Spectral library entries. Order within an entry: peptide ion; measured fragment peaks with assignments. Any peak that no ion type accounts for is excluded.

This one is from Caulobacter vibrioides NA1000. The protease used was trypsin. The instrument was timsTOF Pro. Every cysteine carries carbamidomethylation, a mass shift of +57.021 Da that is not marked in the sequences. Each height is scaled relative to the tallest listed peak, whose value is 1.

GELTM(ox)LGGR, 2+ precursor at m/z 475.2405
289.16/0.38 = y3,373.20/0.17 = y7-H2O++
402.25/0.90 = y4,466.23/0.13 = parent-H2O++
485.28/0.30 = y5-CH4SO,548.24/0.09 = b5
549.28/0.73 = y5,586.33/1.00 = y6-CH4SO
632.32/0.10 = y6-H2O,650.33/0.83 = y6
699.41/0.55 = y7-CH4SO,763.41/0.40 = y7
Confidence in the match: 99%

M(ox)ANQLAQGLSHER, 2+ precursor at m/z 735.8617
219.08/0.09 = b2,333.12/0.14 = b3
461.18/0.16 = b4,511.23/0.06 = y4-NH3
528.25/0.19 = y4,546.27/0.12 = a5
557.24/0.09 = b5-NH3,574.27/0.21 = b5
641.33/0.09 = y5,645.31/0.12 = b6
698.36/0.50 = y6,727.34/0.10 = parent-NH3++
809.39/0.10 = y7-NH3,826.41/0.44 = y7
897.45/0.61 = y8,1010.54/0.12 = y9
1323.67/0.09 = y12,1470.71/1.00 = parent
Confidence in the match: 99%